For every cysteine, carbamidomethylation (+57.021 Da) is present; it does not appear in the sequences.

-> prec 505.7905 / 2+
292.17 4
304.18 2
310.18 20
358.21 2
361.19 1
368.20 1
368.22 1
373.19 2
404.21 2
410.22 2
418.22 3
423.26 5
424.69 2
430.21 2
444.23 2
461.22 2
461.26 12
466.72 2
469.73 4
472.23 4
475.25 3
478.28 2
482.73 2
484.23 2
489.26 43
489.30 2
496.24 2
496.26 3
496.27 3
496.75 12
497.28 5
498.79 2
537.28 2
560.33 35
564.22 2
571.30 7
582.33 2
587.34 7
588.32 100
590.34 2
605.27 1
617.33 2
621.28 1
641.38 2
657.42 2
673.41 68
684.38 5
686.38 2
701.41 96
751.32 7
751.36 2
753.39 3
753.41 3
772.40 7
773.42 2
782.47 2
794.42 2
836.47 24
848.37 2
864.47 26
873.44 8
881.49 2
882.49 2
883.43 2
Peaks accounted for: 292.17 [y2-H2O], 304.18 [b2], 310.18 [y2], 418.22 [b3], 423.26 [y3], 461.26 [a4], 472.23 [b4-NH3], 489.26 [b4], 497.28 [precursor-NH3(2+)], 560.33 [a5], 571.30 [b5-NH3], 588.32 [b5], 673.41 [a6], 684.38 [b6-NH3], 701.41 [b6], 836.47 [a7], 864.47 [b7]
Best candidate: RFNAVIYK (99%)
Elemental formula: C48H75N13O11 | Mass error: -4.4 ppm | Share of listed intensity explained: 79% | Cleavages seen: 6 of 7 | Order not fixed by the main ion series: R1-F2

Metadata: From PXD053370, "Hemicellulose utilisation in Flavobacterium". Sample source (organism): Flavobacterium sp. F52. Experimental condition: strain: DSM2064 (UW101); material: whole cells; medium: minimal A medium with xyloglucan. Peptides were generated by digestion with trypsin. Source instrument: Orbitrap Fusion.